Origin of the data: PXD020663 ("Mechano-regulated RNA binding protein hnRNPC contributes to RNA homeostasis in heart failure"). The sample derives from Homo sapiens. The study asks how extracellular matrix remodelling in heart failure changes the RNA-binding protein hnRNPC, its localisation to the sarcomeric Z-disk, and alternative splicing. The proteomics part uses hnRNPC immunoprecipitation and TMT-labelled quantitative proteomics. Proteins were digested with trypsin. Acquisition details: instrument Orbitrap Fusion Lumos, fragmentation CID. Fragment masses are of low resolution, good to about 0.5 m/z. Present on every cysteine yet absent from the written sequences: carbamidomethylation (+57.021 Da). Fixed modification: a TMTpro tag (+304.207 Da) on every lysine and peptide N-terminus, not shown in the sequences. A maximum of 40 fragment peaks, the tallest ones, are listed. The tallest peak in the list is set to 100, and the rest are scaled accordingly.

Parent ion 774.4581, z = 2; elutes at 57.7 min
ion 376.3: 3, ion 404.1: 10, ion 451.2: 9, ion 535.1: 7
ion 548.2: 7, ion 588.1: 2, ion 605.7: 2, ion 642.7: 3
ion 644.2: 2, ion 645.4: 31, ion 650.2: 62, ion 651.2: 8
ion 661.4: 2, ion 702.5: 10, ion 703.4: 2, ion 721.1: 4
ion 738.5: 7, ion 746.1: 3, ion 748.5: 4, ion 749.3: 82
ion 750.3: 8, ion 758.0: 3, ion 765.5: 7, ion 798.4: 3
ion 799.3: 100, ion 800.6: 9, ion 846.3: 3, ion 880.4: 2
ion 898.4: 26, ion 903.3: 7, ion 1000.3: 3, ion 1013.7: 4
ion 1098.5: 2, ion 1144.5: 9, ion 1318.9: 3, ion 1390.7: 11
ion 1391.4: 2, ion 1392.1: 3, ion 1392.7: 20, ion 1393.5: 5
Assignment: VMDVPGPPK
Est. probability: 99%
Could also be: -
Modified residues: only the fixed ones; Monoisotopic mass: 1546.9038 Da; Matched intensity: 81%; Cleavages seen: 8 of 8; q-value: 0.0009; From protein: Titin (TTN, Q8WZ42); Location: 16835-16843; Protein's organism: Homo sapiens; Order taken from the database: none
Fragment assignments:
- 451.2: y1
- 548.2: y2
- 645.4: y3
- 702.5: y4
- 799.3: y5
- 898.4: y6
- 1144.5: y8
- 404.1: b1
- 535.1: b2
- 650.2: b3
- 749.3: b4
- 846.3: b5
- 903.3: b6
- 1000.3: b7
- 880.4: y6-18
- 376.3: a1
- 765.5: precursor-18^2
- 651.2: b3 iso1
- 703.4: y4 iso1
- 750.3: b4 iso1